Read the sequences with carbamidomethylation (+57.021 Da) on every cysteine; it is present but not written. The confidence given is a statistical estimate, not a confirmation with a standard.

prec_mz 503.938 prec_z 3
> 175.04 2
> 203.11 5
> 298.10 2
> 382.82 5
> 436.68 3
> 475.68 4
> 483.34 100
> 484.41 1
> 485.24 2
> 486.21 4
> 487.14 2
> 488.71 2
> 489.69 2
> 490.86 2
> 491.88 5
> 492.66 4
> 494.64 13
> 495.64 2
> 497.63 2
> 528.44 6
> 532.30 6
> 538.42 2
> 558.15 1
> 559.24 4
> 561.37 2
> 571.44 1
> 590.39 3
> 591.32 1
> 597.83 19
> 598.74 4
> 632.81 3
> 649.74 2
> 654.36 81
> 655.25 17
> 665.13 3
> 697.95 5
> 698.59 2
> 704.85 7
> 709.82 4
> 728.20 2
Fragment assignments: y6 2+ 382.82, y8 2+ +AD 475.68, y10 2+ +ML 597.83, y11 2+ +I 654.36, y12 2+ +T 704.85, b2 +TT 203.11, b3-H2O 298.10
Best candidate: TTIMLADLNDFKK (very strong)
Modified residues: none
Theoretical neutral mass: 1508.7909 Da
Cleavages seen: 5 of 12
From protein: Uncharacterized protein (KP509_17G069300, A0A8T2SV36)
Protein positions: 150-162
Neutral mass: 1508.792 Da
Residues whose order the peaks leave open: M4-L5, A6-D7, L8-K13

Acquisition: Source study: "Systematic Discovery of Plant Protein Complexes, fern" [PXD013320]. Taxon: Ceratopteris richardii. Sample conditions: run type: fraction series; material: frond extract; extract: native extract, size exclusion chromatography. The peptides come from proteins digested with trypsin. Which instrument? Orbitrap Fusion. Expect fragment mass errors of up to 0.5 m/z.